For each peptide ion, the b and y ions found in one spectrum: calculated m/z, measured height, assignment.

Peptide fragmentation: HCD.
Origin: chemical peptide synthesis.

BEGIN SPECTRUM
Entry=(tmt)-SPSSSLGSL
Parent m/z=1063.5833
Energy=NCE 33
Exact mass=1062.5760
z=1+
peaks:
219.134,20 <y2>
276.155,40 <y3>
317.202,999 <b1>
389.239,10 <y4>
414.255,20 <b2>
501.287,250 <b3>
563.304,20 <y6>
588.319,390 <b4>
650.336,20 <y7>
675.351,759 <b5>
747.388,480 <y8>
788.435,529 <b6>
845.457,410 <b7>
932.489,300 <b8>
END SPECTRUM

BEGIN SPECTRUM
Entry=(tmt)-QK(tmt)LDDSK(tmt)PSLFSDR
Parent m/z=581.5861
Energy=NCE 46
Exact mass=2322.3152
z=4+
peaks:
120.081,220 <immonium F>
175.119,999 <y1>
290.146,60 <y2>
358.229,230 <b1>
377.178,90 <y3>
414.789,30 <b3 2+>
472.302,220 <b4 2+>
501.643,70 <b7 3+>
524.246,100 <y4>
529.816,300 <b5 2+>
563.005,60 <b9 3+>
573.332,60 <b6 2+>
589.840,20 <y8 2+>
633.356,150 <y9 2+>
637.330,70 <y5>
690.870,50 <y10 2+>
717.075,10 <b13 3+>
724.362,100 <y6>
748.383,20 <y11 2+>
804.925,20 <y12 2+>
821.415,470 <y7>
943.598,50 <b4>
1058.625,80 <b5>
1145.657,20 <b6>
1265.705,30 <y9>
END SPECTRUM

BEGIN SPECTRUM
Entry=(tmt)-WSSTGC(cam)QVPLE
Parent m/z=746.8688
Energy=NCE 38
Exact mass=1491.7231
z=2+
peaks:
148.060,70 <y1>
261.145,480 <y2>
358.197,889 <y3>
416.250,220 <b1>
457.266,30 <y4>
503.282,200 <b2>
590.314,200 <b3>
691.361,290 <b4>
748.383,400 <b5>
908.413,470 <b6>
1036.472,999 <b7>
1135.540,260 <b8>
END SPECTRUM

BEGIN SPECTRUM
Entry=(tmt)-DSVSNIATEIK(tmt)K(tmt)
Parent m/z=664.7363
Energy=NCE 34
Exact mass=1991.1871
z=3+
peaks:
345.197,666 <b1>
367.270,166 <y2 2+>
376.276,666 <y1>
423.812,999 <y3 2+>
432.229,333 <b2>
488.334,333 <y4 2+>
531.298,500 <b3>
538.858,500 <y5 2+>
574.376,666 <y6 2+>
618.330,333 <b4>
630.918,333 <y7 2+>
731.456,666 <y9 2+>
732.373,999 <b5>
733.534,500 <y2>
780.990,166 <y10 2+>
808.967,500 <b11 2+>
824.506,500 <y11 2+>
845.457,333 <b6>
846.618,166 <y3>
916.494,333 <b7>
975.660,166 <y4>
1076.708,166 <y5>
END SPECTRUM

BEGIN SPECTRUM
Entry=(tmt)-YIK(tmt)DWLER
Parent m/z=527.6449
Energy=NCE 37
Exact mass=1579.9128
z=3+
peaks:
175.119,564 <y1>
304.162,24 <y2>
393.234,94 <b1>
417.246,24 <y3>
432.291,71 <b3 2+>
489.805,999 <b4 2+>
506.318,35 <b2>
538.309,47 <y6 2+>
582.845,341 <b5 2+>
594.851,106 <y7 2+>
603.325,564 <y4>
639.387,235 <b6 2+>
703.908,364 <b7 2+>
718.352,35 <y5>
END SPECTRUM

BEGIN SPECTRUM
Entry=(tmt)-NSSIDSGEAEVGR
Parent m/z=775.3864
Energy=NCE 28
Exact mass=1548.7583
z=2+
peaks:
175.119,90 <y1>
232.140,30 <y2>
331.209,290 <y3>
344.213,150 <b1>
431.245,110 <b2>
518.277,60 <b3>
531.289,300 <y5>
631.361,90 <b4>
717.353,40 <y7>
746.388,919 <b5>
804.385,999 <y8>
833.420,30 <b6>
890.442,30 <b7>
919.412,90 <y9>
1019.484,180 <b8>
1032.496,60 <y10>
1090.521,50 <b9>
1119.528,80 <y11>
1206.560,80 <y12>
1219.564,240 <b10>
1375.654,40 <b12>
END SPECTRUM

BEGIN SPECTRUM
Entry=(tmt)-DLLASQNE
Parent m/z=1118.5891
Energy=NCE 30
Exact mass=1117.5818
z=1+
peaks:
262.103,30 <y2>
345.197,430 <b1>
390.162,20 <y3>
458.281,639 <b2>
477.194,20 <y4>
548.231,10 <y5>
571.365,999 <b3>
642.402,849 <b4>
661.315,10 <y6>
729.434,340 <b5>
774.399,10 <y7>
857.493,220 <b6>
971.536,150 <b7>
END SPECTRUM

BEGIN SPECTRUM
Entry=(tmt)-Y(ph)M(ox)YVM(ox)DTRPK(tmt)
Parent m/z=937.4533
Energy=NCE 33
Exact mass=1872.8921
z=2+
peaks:
376.276,30 <y1>
473.200,100 <b1>
473.328,250 <y2>
620.235,30 <b2>
629.430,50 <y3>
701.293,30 <b8 2+>
730.477,999 <y4>
783.299,40 <b3>
845.504,50 <y5>
882.367,60 <b4>
992.540,30 <y6>
1144.429,170 <b6>
END SPECTRUM

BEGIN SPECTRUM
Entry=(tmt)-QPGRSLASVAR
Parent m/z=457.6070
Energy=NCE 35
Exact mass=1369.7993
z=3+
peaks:
175.119,999 <y1>
246.156,70 <y2>
334.706,350 <b4 2+>
345.224,70 <y3>
358.229,619 <b1>
378.222,60 <b5 2+>
430.259,20 <y8 2+>
432.257,320 <y4>
434.764,40 <b6 2+>
455.282,20 <b2>
470.282,140 <b7 2+>
503.294,529 <y5>
507.296,490 <y10 2+>
512.303,150 <b3>
513.798,599 <b8 2+>
563.333,410 <b9 2+>
598.851,300 <b10 2+>
616.378,130 <y6>
703.410,220 <y7>
1013.585,10 <y10>
1026.589,20 <b8>
END SPECTRUM